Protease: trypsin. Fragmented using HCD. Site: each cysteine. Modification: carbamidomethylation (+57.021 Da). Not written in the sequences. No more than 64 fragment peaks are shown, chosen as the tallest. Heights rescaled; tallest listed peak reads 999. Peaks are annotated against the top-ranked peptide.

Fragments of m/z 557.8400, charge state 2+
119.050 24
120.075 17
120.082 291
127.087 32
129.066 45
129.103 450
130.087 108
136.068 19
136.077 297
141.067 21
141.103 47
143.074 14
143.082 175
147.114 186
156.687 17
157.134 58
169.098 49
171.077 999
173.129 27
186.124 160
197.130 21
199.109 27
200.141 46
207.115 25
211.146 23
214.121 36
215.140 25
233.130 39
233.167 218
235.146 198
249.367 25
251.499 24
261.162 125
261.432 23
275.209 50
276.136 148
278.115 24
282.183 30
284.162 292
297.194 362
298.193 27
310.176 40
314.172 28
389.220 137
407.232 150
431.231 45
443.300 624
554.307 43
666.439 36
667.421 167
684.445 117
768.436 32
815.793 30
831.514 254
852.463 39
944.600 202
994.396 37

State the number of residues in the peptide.
Residues: 9.

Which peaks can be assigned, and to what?
m/z 147.11: y1
m/z 275.21: y2
m/z 443.30: y4
m/z 684.45: y6
m/z 831.51: y7
m/z 944.60: y8
m/z 171.08: b1
m/z 284.16: b2
m/z 431.23: b3
m/z 129.10: y1-18
m/z 130.09: y1-17
m/z 667.42: y6-17
m/z 143.08: a1
m/z 141.10: int PA-28
m/z 169.10: int PA
m/z 200.14: int AK
m/z 211.15: int LP
m/z 233.17: int LF-28
m/z 261.16: int LF
m/z 276.14: int FQ
m/z 282.18: int LPA
m/z 297.19: int PAK
m/z 389.22: int LFQ
m/z 120.08: imm F

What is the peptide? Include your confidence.
[+42.0106]-QLFQLPAKK
Estimated confidence: 99%

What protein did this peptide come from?
Mortality factor 4-like protein 2 (MORF4L2, Q15014), residues 145 to 153.

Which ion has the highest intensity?
m/z: 171.077 | Ion: b1 | Description: the first residue (Q), charge 1+

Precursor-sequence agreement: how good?
The mass error is +9.7 ppm, as the calculated m/z is 557.8346.